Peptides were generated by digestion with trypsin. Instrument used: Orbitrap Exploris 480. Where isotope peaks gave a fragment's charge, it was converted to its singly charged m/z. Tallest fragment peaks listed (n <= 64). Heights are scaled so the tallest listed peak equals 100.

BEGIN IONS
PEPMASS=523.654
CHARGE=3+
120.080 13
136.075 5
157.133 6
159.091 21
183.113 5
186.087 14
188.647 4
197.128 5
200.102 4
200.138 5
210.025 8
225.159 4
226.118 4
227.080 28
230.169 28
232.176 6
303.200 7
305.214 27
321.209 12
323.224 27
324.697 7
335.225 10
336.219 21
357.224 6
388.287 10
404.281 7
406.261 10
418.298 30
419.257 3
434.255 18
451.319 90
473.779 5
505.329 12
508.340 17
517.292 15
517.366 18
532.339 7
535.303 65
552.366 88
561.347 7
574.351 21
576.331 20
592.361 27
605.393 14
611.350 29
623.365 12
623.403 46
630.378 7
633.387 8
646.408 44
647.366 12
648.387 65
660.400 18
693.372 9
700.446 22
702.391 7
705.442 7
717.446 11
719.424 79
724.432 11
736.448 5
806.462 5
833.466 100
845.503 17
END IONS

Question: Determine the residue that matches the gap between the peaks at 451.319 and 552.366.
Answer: It works out to 101.047, which fits threonine (T) (residue mass 101.048).

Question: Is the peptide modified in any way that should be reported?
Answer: Yes, modified as follows: a TMTpro tag on the N-terminus and a TMTpro tag on K9.

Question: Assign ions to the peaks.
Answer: 186.087 is AN internal, 303.200 is y3-H2O 2+, 305.214 is tag ion, 406.261 is a1, 434.255 is b1, 451.319 is y1, 517.292 is b2-H2O, 535.303 is b2, 552.366 is y2, 605.393 is y3-H2O, 623.403 is y3, 630.378 is b3-H2O, 648.387 is b3, 719.424 is b4, 833.466 is b5

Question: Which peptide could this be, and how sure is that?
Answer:
  [TMTpro]-ETLANLATK[TMTpro] (very high)

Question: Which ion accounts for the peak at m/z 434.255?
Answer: m/z 434.255 is identified as b1, representing the first residue (E), charge 1+.

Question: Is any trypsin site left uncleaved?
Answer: None were missed.

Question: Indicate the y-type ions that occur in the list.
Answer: y1, y2 and y3.